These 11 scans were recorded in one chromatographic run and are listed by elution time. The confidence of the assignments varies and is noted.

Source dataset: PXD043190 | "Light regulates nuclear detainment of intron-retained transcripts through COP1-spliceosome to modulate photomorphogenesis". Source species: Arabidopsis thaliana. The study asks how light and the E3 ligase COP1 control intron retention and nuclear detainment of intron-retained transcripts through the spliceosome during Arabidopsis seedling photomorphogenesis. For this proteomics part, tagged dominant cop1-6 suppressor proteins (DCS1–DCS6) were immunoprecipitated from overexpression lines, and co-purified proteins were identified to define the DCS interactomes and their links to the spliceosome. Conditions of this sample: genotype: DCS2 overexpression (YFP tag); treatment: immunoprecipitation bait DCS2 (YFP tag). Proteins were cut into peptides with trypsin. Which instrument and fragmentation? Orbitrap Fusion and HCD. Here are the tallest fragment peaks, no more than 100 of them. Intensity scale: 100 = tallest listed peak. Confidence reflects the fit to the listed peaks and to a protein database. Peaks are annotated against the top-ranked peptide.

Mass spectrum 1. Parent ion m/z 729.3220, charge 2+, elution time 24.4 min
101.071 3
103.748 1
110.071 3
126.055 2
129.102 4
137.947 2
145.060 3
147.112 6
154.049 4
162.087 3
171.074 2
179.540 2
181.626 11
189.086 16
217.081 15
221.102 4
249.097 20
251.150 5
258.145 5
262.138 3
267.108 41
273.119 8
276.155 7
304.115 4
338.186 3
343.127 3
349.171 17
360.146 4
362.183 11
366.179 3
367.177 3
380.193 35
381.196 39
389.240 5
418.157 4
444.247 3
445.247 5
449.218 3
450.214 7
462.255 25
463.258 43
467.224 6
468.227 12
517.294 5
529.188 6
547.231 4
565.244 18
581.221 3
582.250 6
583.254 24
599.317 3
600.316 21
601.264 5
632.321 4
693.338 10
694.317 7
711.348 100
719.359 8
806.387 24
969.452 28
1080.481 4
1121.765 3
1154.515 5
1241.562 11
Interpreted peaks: y1 +K at 147.112, y2 +E at 276.155, y3 +I at 389.240, y4 +Q at 517.294, y5 +D at 632.321, y6 +S at 719.359, y7 +S at 806.387, y8 +Y at 969.452, y10 +GQ at 1154.515, y11 +S at 1241.562, b2 +SE at 217.081, b3 +S at 304.115, y1-H2O at 129.102, y2-H2O at 258.145, y9-NH3 at 1080.481, b4-H2O at 343.127, a2 at 189.086, internal SGQ at 273.119, internal SSDQ at 418.157, imm Q at 101.071
Interpretation: SESGQYSSDQIEK
Probability: 99%
PTMs: none; Error: -1.6 ppm; Explained intensity: 24%; Backbone bonds with an ion: 10 of 12; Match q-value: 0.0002

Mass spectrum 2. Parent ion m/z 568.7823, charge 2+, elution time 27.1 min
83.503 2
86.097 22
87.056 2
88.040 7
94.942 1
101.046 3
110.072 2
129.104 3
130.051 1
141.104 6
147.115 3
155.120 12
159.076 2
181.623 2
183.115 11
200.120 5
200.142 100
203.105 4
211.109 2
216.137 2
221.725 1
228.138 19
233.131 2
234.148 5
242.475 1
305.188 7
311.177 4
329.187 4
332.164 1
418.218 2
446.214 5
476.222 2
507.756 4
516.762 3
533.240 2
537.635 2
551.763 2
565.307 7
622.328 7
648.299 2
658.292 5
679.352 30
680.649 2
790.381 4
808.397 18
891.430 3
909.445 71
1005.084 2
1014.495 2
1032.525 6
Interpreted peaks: y1 +K at 147.115, y2 +S at 234.148, y3 +A at 305.188, y5 +PY at 565.307, y6 +G at 622.328, y7 +G at 679.352, y8 +E at 808.397, y9 +T at 909.445, b2 +NI at 228.138, b3 +T at 329.187, y1-H2O at 129.104, y2-H2O at 216.137, y8-H2O at 790.381, y9-H2O at 891.430, b2-NH3 at 211.109, b3-H2O at 311.177, a1 at 87.056, a2 at 200.142, internal PYA at 332.164, imm L/I at 86.097
Interpretation: NITEGGPYASK
Probability: 99%
PTMs: none; Error: -0.8 ppm; Explained intensity: 76%; Backbone bonds with an ion: 8 of 10; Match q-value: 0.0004; Protein: Protein EXPORTIN 1A (XPO1, Q9SMV6)

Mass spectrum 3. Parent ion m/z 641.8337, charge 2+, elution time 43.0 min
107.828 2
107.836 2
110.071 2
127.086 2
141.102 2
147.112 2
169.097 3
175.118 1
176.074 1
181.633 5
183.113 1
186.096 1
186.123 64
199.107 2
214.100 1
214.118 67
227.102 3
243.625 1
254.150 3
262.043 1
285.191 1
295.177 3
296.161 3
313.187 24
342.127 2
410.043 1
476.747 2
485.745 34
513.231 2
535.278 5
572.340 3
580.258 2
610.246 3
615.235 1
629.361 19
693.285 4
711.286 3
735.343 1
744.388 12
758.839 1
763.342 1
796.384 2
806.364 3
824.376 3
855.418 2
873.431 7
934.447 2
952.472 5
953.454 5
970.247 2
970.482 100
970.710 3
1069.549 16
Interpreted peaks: y1 +K at 147.112, y5 at 572.340, y6 +G at 629.361, y7 +D at 744.388, y8 +E at 873.431, y9 +P at 970.482, y9++ at 485.745, y10 +V at 1069.549, y10++ at 535.278, b2 +NV at 214.118, b3 +V at 313.187, y8-H2O at 855.418, y9-H2O at 952.472, y9-NH3 at 953.454, b3-H2O at 295.177, b3-NH3 at 296.161, a2 at 186.123, a3 at 285.191, internal PE-CO at 199.107, internal PE at 227.102, internal PED at 342.127, internal PEDGPN at 610.246
Interpretation: NVVPEDGPNTLK
Probability: 99%
PTMs: none; Error: -2.8 ppm; Explained intensity: 86%; Backbone bonds with an ion: 7 of 11; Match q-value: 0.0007

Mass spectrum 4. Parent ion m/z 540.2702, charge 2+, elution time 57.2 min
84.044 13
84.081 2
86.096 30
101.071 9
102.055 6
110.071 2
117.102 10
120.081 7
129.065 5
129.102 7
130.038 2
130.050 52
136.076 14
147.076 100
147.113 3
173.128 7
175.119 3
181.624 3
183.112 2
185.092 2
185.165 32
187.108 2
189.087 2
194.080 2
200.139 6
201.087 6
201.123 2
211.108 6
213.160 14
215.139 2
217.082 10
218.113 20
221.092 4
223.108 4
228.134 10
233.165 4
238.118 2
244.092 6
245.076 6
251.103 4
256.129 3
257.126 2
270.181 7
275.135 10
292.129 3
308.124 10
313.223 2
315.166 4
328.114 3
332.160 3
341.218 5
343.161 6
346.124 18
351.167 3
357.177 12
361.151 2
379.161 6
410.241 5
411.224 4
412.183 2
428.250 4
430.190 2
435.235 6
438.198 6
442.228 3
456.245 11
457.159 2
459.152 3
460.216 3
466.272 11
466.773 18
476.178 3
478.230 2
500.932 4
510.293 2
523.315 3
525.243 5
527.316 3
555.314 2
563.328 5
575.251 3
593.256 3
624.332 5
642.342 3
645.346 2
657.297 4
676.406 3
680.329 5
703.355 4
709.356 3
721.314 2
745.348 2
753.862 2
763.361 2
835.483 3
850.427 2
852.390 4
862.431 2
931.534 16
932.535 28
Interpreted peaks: y1 +Q at 147.076, y2 +A at 218.113, y3 +G at 275.135, y4 +Y at 438.198, b2 +VL at 213.160, b3 +G at 270.181, b4 +A at 341.218, b5 +D at 456.245, b6 +V at 555.314, b7 +S at 642.342, b9 +YG at 862.431, y1-H2O at 129.065, y1-NH3 at 130.050, y2-NH3 at 201.087, y3-H2O at 257.126, y7-H2O at 721.314, b7-H2O at 624.332, a2 at 185.165, a4 at 313.223, a5 at 428.250, a6 at 527.316, internal VS at 187.108, internal YG at 221.092, internal SY-CO at 223.108, internal GAD at 244.092, internal SY at 251.103, internal YGA at 292.129, internal SYG at 308.124, internal GADV at 343.161, internal LGAD at 357.177, internal SYGA at 379.161, imm Q-NH3 at 84.044, imm L/I at 86.096, imm Q at 101.071, imm Y at 136.076
Interpretation: VLGADVSYGAQ
Probability: 99%
PTMs: none; Error: -3.4 ppm; Explained intensity: 57%; Backbone bonds with an ion: 9 of 10; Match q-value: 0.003

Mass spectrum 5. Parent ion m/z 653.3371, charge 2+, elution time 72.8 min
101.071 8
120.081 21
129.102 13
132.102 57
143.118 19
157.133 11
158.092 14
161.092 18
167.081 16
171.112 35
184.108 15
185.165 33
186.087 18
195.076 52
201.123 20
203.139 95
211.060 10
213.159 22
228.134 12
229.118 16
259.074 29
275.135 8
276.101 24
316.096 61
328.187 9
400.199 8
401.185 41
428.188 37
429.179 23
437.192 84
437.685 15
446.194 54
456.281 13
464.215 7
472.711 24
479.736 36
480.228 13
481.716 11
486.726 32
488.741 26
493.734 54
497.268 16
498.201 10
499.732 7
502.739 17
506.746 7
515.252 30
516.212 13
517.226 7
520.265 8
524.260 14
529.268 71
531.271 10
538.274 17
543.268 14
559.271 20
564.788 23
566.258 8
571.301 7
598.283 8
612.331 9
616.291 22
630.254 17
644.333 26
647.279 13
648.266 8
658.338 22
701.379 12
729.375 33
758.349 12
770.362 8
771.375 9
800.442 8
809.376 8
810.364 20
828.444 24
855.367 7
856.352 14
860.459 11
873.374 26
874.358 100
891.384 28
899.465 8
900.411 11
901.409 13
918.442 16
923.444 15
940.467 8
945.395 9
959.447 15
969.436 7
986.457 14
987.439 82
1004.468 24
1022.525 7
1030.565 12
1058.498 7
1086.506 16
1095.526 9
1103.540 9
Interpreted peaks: y1 +L at 132.102, y2 +A at 203.139, y10 at 1030.565, b2 +QM(ox) at 276.101, b6 at 648.266, b8 +KD at 891.384, b8++ at 446.194, b9 +I at 1004.468, b9++ at 502.739, b10 +V at 1103.540, b2-NH3 at 259.074, b3-NH3 at 316.096, b4-NH3 at 429.179, b5-NH3 at 516.212, b6-H2O at 630.254, b7-H2O at 758.349, b8-H2O at 873.374, b8-NH3 at 874.358, b8-H2O++ at 437.192, b8-NH3++ at 437.685, b9-CH4SO at 940.467, b9-H2O at 986.457, b9-NH3 at 987.439, b9-H2O++ at 493.734, b10-NH3 at 1086.506, b10-H2O++ at 543.268, a1 at 101.071, p-H2O++ at 644.333, internal GL-CO at 143.118, internal GL at 171.112, internal IV-CO at 185.165, internal LS at 201.123, internal IV at 213.159, internal DI at 229.118, internal DIV at 328.187, internal KDIV at 456.281
Interpretation: QM(ox)GLSDKDIVAL
Probability: 99%
PTMs: oxidation on M2; Error: -3.8 ppm; Explained intensity: 51%; Backbone bonds with an ion: 6 of 11; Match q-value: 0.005

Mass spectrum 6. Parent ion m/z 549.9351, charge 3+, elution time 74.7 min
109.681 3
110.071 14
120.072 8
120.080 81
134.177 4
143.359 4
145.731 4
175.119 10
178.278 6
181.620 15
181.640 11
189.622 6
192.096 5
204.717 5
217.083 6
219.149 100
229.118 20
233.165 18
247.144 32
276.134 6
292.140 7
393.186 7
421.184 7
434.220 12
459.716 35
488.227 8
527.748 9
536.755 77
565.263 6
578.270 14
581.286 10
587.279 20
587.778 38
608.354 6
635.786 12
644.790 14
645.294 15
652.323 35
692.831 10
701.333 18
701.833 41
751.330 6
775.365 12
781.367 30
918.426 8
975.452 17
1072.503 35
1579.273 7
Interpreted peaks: y1 +R at 175.119, y4 +GAM at 434.220, y5 +F at 581.286, y6 +A at 652.323, y7 +E at 781.367, y8 +H at 918.426, y8++ at 459.716, y9 +G at 975.452, y9++ at 488.227, y10 +P at 1072.503, y10++ at 536.755, y11++ +T at 587.279, y12++ +D at 644.790, y13++ +L at 701.333, b2 +VF at 247.144, y10-H2O++ at 527.748, y11-H2O++ at 578.270, y12-H2O++ at 635.786, a2 at 219.149, internal DT at 217.083, internal LD at 229.118, internal AFG at 276.134, internal PGH at 292.140, internal TPGH at 393.186, internal PGHE at 421.184, imm H at 110.071, imm F at 120.080, y12++ isotope at 645.294
Interpretation: VFLDTPGHEAFGAMR
Probability: 99%
PTMs: none; Error: -2.4 ppm; Explained intensity: 75%; Backbone bonds with an ion: 11 of 14; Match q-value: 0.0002

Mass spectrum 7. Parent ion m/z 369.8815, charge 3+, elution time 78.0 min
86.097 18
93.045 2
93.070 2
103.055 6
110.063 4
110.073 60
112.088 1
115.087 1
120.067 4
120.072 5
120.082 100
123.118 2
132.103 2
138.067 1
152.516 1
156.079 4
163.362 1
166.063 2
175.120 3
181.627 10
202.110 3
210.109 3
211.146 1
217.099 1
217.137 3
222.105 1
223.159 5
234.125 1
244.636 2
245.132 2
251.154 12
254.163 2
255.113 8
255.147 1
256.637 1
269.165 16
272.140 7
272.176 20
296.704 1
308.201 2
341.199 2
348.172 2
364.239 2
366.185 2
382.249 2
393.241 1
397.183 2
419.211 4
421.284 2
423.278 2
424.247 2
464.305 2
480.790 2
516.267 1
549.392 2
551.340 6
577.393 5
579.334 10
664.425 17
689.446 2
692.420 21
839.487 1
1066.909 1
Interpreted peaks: y1 +L at 132.103, y2 +H at 269.165, y3 +L at 382.249, y6 +PPL at 689.446, y7++ +R at 423.278, y8++ +D at 480.790, b3 +FDR at 419.211, b3++ at 210.109, b4 +P at 516.267, b7 +PLL at 839.487, y2-H2O at 251.154, y3-H2O at 364.239, internal PL at 211.146, internal RP at 254.163, internal DR at 272.140, internal PPL at 308.201, internal RPPL at 464.305, imm L/I at 86.097, imm H at 110.073, imm R-NH3 at 112.088, imm F at 120.082
Interpretation: FDRPPLLHL
Probability: 85%
Other contenders: anything else, 15%
PTMs: none; Error: -0.9 ppm; Explained intensity: 58%; Backbone bonds with an ion: 7 of 8; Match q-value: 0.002

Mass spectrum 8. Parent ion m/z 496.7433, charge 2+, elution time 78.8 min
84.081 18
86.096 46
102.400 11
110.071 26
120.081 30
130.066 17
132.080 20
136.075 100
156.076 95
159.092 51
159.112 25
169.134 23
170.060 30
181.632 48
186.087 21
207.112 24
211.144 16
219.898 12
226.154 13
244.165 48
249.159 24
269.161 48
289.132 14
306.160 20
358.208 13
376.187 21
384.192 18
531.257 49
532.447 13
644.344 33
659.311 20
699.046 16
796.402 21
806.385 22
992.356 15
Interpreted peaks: y1 +H at 156.076, y2 +I at 269.161, y3 +D at 384.192, y4 +F at 531.257, y5 +L at 644.344, b3 +GGA at 186.087, internal LFD at 376.187, imm L/I at 86.096, imm H at 110.071, imm F at 120.081, imm Y at 136.075
Interpretation: GGAYLFDIH
Probability: 99%
PTMs: none; Error: -4.3 ppm; Explained intensity: 48%; Backbone bonds with an ion: 6 of 8; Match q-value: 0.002

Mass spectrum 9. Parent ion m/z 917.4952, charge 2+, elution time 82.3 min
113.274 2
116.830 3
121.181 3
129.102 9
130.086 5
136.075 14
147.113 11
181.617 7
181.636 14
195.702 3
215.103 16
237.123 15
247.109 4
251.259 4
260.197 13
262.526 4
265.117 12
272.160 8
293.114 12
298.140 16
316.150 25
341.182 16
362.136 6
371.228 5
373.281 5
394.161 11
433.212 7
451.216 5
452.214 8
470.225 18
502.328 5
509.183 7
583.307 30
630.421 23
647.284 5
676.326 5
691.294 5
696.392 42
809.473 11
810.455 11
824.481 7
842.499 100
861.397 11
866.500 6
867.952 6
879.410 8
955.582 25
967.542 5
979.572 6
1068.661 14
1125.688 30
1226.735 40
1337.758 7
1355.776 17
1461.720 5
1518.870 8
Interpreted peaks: y1 +K at 147.113, y2 +L at 260.197, y3 +I at 373.281, y4 +E at 502.328, y5 +K at 630.421, y7 +PD at 842.499, y8 +I at 955.582, y9 +L at 1068.661, y10 +G at 1125.688, y11 +T at 1226.735, y12 +E at 1355.776, y14++ +TY at 810.455, b2 +VD at 215.103, b3 +T at 316.150, b8 at 879.410, b13 at 1461.720, y1-H2O at 129.102, y1-NH3 at 130.086, y7-H2O at 824.481, y12-H2O at 1337.758, b3-H2O at 298.140, b6-H2O at 691.294, b8-H2O at 861.397, internal TY-CO at 237.123, internal TY-H2O at 247.109, internal TY at 265.117, internal TGL at 272.160, internal YE at 293.114, internal PDK at 341.182, internal KEI at 371.228, internal TYE at 394.161, internal PDKE at 470.225, internal PDKEI at 583.307, internal PDKEIL at 696.392, imm Y at 136.075
Interpretation: VDTYETGLIPDKEILK
Probability: 99%
PTMs: none; Error: -0.7 ppm; Explained intensity: 82%; Backbone bonds with an ion: 13 of 15; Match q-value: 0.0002

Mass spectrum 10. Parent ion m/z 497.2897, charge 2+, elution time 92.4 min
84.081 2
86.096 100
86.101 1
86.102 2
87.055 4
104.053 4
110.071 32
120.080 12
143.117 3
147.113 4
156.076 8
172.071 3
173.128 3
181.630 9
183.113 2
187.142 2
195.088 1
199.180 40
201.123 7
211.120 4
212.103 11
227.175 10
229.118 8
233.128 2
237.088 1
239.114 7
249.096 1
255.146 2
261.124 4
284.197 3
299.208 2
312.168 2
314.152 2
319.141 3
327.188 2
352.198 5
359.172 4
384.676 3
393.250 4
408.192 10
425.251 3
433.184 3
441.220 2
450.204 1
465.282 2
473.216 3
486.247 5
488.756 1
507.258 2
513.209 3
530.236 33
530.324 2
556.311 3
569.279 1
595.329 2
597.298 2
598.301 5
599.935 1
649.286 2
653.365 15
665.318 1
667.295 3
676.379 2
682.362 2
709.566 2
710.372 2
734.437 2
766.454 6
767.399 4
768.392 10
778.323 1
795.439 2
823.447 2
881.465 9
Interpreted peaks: y1 +H at 156.076, y2 +V at 255.146, y3 +G at 312.168, y4 +L at 425.251, y6 +GD at 597.298, y7 +L at 710.372, y8 +G at 767.399, b2 +IL at 227.175, b3 +G at 284.197, a2 at 199.180, internal DL-CO at 201.123, internal DL at 229.118, imm L/I at 86.096, imm H at 110.071
Interpretation: ILGLGDLGVH
Probability: 75%
Other contenders: anything else, 25%

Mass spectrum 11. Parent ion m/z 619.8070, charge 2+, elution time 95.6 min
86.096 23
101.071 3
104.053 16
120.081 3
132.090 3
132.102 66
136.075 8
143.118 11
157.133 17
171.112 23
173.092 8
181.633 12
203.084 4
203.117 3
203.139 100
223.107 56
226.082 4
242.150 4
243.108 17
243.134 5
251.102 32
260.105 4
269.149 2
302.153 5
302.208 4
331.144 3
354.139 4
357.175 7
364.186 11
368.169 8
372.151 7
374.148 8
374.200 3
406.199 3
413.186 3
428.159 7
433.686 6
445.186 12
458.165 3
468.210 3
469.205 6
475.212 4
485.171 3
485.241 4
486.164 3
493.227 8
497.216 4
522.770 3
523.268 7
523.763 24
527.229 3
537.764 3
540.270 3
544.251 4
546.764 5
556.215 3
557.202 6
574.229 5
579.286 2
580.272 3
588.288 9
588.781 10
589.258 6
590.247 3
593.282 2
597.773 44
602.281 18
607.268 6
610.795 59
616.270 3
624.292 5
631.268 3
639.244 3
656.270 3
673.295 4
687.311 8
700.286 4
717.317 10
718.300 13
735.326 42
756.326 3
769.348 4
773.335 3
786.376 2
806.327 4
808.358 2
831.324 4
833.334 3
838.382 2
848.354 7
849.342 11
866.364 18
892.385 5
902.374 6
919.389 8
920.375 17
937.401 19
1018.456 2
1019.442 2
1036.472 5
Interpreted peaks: y1 +L at 132.102, y2 +A at 203.139, y3 +V at 302.208, b2 +SY at 251.102, b3 +L at 364.186, b4 +E at 493.227, b5 +N at 607.268, b6 +Q at 735.326, b7 +M at 866.364, b8 +A at 937.401, b9 +V at 1036.472, b4-H2O at 475.212, b5-H2O at 589.258, b5-NH3 at 590.247, b6-H2O at 717.317, b6-NH3 at 718.300, b7-H2O at 848.354, b7-NH3 at 849.342, b8-H2O at 919.389, b8-NH3 at 920.375, b9-H2O at 1018.456, b9-NH3 at 1019.442, a2 at 223.107, p-H2O++ at 610.795, internal AV-CO at 143.118, internal AV at 171.112, internal MA at 203.084, internal AVA at 242.150, internal NQ at 243.108, internal LE at 243.134, internal QM at 260.105, internal MAV at 302.153, internal QMA at 331.144, internal ENQ-H2O at 354.139, internal LEN at 357.175, internal ENQ at 372.151, internal NQM at 374.148, internal YLE at 406.199, internal NQMA at 445.186, imm L/I at 86.096, imm Q at 101.071, imm M at 104.053, imm Y at 136.075
Interpretation: SYLENQMAVAL
Probability: 99%
PTMs: none; Error: -1.5 ppm; Explained intensity: 67%; Backbone bonds with an ion: 9 of 10; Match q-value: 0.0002